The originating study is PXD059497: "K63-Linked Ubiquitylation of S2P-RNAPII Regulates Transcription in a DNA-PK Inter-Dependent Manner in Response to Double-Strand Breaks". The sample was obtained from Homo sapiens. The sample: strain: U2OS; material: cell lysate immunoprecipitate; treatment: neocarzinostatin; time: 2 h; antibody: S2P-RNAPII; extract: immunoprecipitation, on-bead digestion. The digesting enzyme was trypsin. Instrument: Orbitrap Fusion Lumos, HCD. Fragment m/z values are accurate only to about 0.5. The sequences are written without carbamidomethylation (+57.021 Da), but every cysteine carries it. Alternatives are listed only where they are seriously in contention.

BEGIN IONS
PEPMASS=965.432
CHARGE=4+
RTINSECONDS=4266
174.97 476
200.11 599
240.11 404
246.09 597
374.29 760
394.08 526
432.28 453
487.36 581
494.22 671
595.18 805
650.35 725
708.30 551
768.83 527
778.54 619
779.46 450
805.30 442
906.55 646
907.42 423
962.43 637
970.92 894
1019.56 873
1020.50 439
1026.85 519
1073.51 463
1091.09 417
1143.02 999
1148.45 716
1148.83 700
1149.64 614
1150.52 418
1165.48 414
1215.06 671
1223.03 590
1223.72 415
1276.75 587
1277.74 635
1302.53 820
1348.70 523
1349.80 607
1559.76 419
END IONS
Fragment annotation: [(246.09, "y2 +AR"), (374.29, "y3 +Q"), (487.36, "y4 +I"), (650.35, "y5 +Y"), (778.54, "y6 +Q"), (906.55, "y7 +Q"), (1019.56, "y8 +L"), (1276.75, "y10 +KE"), (970.92, "y16(2+)"), (1143.02, "y19(2+) +SQE"), (1223.03, "y20(2+) +C"), (494.22, "b4"), (708.30, "b6 +DV"), (1073.51, "b9 +YSD"), (1302.53, "b11 +ND"), (907.42, "y7 13C"), (1020.50, "y8 13C")]
Possible sequences:
  SKDYDVYSDNDICSQESEDNFAKELQQYIQAR, 99%
Formula: C163H244N44O63S
Monoisotopic mass: 3857.6963 Da
Cleavages seen: 15 of 31
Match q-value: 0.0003
Protein's organism: Homo sapiens
Observed mass: 3857.699 Da
Order taken from the database: S1-Y4, D5-V6, Y7-D9, N10-D11, S14-E16, S17-A22, K23-E24, A31-R32